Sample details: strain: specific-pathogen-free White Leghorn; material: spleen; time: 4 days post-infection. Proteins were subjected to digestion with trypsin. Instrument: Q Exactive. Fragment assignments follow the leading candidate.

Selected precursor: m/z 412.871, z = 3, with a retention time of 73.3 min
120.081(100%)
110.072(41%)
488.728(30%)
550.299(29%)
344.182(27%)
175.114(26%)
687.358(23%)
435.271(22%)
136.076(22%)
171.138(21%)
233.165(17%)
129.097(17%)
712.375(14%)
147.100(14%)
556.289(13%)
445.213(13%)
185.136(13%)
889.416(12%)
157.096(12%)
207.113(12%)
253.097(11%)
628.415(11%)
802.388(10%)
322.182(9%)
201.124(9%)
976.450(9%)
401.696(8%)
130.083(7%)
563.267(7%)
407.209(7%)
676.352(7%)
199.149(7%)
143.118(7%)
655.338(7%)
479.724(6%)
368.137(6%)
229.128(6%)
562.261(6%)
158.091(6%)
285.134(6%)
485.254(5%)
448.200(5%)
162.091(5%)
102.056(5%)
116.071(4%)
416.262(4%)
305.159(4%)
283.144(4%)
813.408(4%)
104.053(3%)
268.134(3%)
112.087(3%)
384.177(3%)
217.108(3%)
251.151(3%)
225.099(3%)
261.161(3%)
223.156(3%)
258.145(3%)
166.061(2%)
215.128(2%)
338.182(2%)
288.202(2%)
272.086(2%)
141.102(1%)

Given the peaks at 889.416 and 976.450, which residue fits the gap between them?
Between the peaks lies a gap of 87.034, matching serine (S), for which the residue mass is 87.032.

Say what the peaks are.
y3+ (435.271); y4+ (550.299); y5+ (687.358); y5++ (344.182); y6+ (802.388); y6++ (401.696); y7+ (889.416); y7++ (445.213); y8+ (976.450); y8++ (488.728); y9++ (562.261); b2+ (261.161); y1-NH3+ (158.091); y2-NH3+ (305.159); y8-H2O++ (479.724); a2+ (233.165); immonium H (110.072); immonium R-NH3 (112.087); immonium F (120.081)

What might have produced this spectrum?
IFSSDHDIFR
Confidence in the match: very high

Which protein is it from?
Long-chain specific acyl-CoA dehydrogenase, mitochondrial (RCJMB04_19o8, Q5ZJ93), residues 53 to 62 (shared; other genes: 1).